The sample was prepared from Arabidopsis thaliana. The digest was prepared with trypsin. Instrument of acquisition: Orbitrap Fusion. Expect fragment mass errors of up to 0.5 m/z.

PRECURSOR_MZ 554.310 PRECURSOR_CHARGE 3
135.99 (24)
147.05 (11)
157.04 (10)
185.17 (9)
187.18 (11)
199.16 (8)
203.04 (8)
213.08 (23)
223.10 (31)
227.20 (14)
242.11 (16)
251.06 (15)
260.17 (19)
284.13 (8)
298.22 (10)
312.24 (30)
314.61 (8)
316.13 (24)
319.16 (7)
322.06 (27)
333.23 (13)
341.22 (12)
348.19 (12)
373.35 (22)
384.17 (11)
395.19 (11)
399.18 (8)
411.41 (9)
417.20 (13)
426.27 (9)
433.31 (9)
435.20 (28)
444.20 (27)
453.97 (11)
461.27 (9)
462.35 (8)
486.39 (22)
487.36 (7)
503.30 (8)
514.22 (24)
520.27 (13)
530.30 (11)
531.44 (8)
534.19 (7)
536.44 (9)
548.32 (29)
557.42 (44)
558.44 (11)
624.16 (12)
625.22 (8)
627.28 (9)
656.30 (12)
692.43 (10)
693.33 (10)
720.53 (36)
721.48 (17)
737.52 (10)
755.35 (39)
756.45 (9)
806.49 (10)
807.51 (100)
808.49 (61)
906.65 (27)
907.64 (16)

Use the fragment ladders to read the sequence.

Precursor m/z = 554.310, charge = 3+, neutral mass = 1659.908 Da.

Reading the y ions from the C-terminus, with water plus a proton (19.018) as the start:
y1 147.05: +128.03 = K/Q
y2 260.17: +113.12 = L/I
y3 373.35: +113.18 = L/I
y4 486.39: +113.04 = L/I
y5 557.42: +71.03 = A
y6 720.53: +163.11 = Y
y7 807.51: +86.98 = S
y8 906.65: +99.14 = V
Delta mass, final y ion to intact peptide (MH+): 754.27 = a stretch of undetermined residues

Take a proton (1.007) as the start and read the b series from the N-terminus:
b2 203.04: +202.03 = a gap that fits A + M, or D + S, or T + T (order open)
b3 316.13: +113.09 = L/I
b4 444.20: +128.07 = K/Q
b6 656.30: +212.10 = a gap that fits D + P, or L/I + V (order open)
b7 755.35: +99.05 = V

Sequence with mass gaps: {202.03}L(K/Q){212.10}VVSYALLL(K/Q). Any L could be I.

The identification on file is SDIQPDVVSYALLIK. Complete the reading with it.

Gap 202.03 -> SD (202.059)
Gap 212.10 -> PD (212.080)
Total: 1659.908 Da calculated, 1659.908 Da from the precursor.

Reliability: 99%
Assigned peaks: 147.05 y1 +K, 260.17 y2 +I, 373.35 y3 +L, 187.18 y3++, 486.39 y4 +L, 557.42 y5 +A, 720.53 y6 +Y, 807.51 y7 +S, 906.65 y8 +V, 453.97 y8++, 503.30 y9++ +V, 203.04 b2 +SD, 316.13 b3 +I, 444.20 b4 +Q, 656.30 b6 +PD, 755.35 b7 +V, 135.99 imm Y, 487.36 y4 M+1, 558.44 y5 M+1, 721.48 y6 M+1, 756.45 b7 M+1, 808.49 y7 M+1, 907.64 y8 M+1